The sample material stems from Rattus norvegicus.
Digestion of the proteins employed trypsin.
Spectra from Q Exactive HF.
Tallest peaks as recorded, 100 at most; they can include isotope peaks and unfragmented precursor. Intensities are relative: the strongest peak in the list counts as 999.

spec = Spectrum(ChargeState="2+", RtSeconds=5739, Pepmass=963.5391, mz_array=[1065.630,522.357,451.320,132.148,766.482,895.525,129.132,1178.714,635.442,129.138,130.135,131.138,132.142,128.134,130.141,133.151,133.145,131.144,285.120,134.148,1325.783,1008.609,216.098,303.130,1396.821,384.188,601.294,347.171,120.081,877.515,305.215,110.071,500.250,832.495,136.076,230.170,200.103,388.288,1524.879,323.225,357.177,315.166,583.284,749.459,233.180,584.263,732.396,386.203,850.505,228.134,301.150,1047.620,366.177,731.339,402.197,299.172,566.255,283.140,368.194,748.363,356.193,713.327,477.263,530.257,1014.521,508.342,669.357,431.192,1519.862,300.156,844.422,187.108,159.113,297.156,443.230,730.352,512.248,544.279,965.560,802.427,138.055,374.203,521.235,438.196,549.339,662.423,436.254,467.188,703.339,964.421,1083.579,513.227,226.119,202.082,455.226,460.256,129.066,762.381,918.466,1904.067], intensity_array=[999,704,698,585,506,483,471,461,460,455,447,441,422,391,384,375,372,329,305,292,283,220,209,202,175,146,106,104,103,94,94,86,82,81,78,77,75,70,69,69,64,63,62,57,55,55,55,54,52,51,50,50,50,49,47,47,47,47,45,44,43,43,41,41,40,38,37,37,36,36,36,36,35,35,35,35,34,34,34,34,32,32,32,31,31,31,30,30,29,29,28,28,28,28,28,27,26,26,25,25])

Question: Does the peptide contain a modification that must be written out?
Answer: Yes, this peptide carries a TMTpro tag on K15.

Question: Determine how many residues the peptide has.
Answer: Residues: 15.

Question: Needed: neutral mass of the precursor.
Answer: (m/z − 1.00728) × 2 = 1925.064 Da.

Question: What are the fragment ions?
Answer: 451.32 (y1), 522.36 (y2), 635.44 (y3), 766.48 (y4), 895.53 (y5), 1008.61 (y6), 1065.63 (y7), 1178.71 (y8), 1325.78 (y9), 1396.82 (y10), 1524.88 (y11), 216.10 (b2), 303.13 (b3), 402.20 (b4), 530.26 (b5), 601.29 (b6), 748.36 (b7), 918.47 (b9), 749.46 (y4-NH3), 877.52 (y5-H2O), 1047.62 (y7-H2O), 285.12 (b3-H2O), 384.19 (b4-H2O), 512.25 (b5-H2O), 513.23 (b5-NH3), 583.28 (b6-H2O), 584.26 (b6-NH3), 730.35 (b7-H2O), 731.34 (b7-NH3), 844.42 (b8-NH3), 1014.52 (b10-NH3), 374.20 (a4), 159.11 (int(SV-CO)), 187.11 (int(SV)), 200.10 (int(QA)), 202.08 (int(NS)), 228.13 (int(VQ)), 283.14 (int(NSV-H2O)), 297.16 (int(SVQ-H2O)), 299.17 (int(VQA)), 300.16 (int(GLE)), 301.15 (int(NSV)), 315.17 (int(SVQ)), 347.17 (int(QAF)), 386.20 (int(SVQA)), 460.26 (int(QAFL)), 120.08 (imm. F), 305.22 (cleaved tag), 128.13 (reporter), 129.13 (reporter), 129.14 (reporter), 130.14 (reporter), 130.14 (reporter), 131.14 (reporter), 131.14 (reporter), 132.14 (reporter), 132.15 (reporter), 133.15 (reporter), 133.15 (reporter), 134.15 (reporter)

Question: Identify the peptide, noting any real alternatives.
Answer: TNSVQAFLGLEMLAK(tmtpro)
Reliability: 0.99

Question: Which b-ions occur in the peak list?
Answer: b2, b3, b4, b5, b6, b7 and b9.

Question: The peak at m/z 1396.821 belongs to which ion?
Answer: The peak at m/z 1396.821 comes from y10, that is, the last 10 residues (AFLGLEMLAK), charge 1+.

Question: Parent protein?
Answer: Synaptojanin-1 (Synj1, Q62910), residues 390 to 404.